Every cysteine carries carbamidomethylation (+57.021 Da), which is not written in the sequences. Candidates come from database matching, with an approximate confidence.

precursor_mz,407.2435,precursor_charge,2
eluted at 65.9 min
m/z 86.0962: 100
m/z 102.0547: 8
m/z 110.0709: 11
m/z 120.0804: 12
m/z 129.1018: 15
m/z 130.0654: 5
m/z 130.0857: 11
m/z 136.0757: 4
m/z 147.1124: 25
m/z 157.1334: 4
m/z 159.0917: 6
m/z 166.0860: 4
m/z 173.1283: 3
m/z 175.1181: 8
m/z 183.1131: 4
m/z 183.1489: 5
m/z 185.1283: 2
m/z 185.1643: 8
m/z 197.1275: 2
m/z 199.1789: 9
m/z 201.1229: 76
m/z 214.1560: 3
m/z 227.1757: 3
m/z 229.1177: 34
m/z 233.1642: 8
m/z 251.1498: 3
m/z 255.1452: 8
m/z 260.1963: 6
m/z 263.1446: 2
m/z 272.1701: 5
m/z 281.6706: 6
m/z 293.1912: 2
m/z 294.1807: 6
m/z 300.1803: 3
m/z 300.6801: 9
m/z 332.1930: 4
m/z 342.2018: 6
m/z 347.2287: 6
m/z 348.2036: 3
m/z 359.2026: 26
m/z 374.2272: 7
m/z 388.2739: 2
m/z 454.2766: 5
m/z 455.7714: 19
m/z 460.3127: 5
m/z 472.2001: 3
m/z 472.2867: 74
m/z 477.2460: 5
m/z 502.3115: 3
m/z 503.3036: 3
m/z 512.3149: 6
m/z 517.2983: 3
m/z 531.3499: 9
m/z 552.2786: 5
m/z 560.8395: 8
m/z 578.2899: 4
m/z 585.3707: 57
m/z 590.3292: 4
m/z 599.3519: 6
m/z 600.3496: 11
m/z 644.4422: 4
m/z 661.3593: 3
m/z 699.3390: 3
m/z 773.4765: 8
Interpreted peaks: 86.10 is imm(L/I), 201.12 is a2, 472.29 is y4, 585.37 is y5, 229.12 is b2, 359.20 is y3, 199.18 is int(LI-28), 175.12 is y1, 255.15 is y2-17, 342.20 is b3, 272.17 is y2, 454.28 is y4-18, 227.18 is int(LI), 293.19 is y5(2+)
Rank 1: DLILSPR
Estimated probability: 0.98
Mods: none; Mass error: -3.9 ppm; Bond coverage: 5 of 6; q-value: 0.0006; Neutral mass: 812.472 Da; Stretches of unproven order: D1-L2
Likely also present: TPLHEIALSIK [z=3] - 147.11 is y1, 260.20 is y2, 347.23 is y3, 460.31 is y4, 531.35 is y5, 578.29 is b5, 773.48 is y7

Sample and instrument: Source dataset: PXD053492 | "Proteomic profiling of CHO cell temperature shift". The analysed material came from Cricetulus griseus. Sample details: strain: CHO-K1 (monoclonal antibody producing); material: cells; medium: SFM-II; treatment: temperature shift to 31 °C. Protease for the digest: trypsin. Precursors were fragmented using HCD; instrument: Orbitrap Eclipse.